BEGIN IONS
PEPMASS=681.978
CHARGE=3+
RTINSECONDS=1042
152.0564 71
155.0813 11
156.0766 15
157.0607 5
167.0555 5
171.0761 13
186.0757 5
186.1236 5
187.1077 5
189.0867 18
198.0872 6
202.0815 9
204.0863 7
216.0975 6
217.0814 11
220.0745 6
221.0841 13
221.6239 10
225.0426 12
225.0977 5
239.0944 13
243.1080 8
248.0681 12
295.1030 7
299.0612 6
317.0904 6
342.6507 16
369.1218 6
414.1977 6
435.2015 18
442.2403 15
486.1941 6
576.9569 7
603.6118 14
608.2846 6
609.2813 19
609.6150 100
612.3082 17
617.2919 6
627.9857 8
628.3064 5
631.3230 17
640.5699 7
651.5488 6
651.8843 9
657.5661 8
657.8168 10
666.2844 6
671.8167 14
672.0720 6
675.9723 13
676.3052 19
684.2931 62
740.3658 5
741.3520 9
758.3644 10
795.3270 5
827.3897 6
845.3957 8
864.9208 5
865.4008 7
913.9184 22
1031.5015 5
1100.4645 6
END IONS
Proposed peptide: AGKEESGVSVSNSQPTNESH
Assignment confidence: good, 90%
Monoisotopic mass: 2042.9141 Da | Share of listed intensity explained: 27% | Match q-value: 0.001 | Observed mass: 2042.912 Da
Identified fragments: 156.08 -> y1 +H, 243.11 -> y2 +S, 486.19 -> y4 +NE, 684.29 -> y6 +PT, 342.65 -> y6 2+, 1100.46 -> y10, 758.36 -> b8, 845.40 -> b9 +S, 1031.50 -> b11 +VS, 225.10 -> y2-H2O, 666.28 -> y6-H2O, 795.33 -> y7-NH3, 740.37 -> b8-H2O, 827.39 -> b9-H2O, 414.20 -> b9-H2O 2+, 608.28 -> b13-NH3 2+, 671.82 -> b14-H2O 2+, 675.97 -> precursor-H2O 3+, 676.31 -> precursor-NH3 3+

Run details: Digestion protease: trypsin. Fragmentation was carried out by HCD.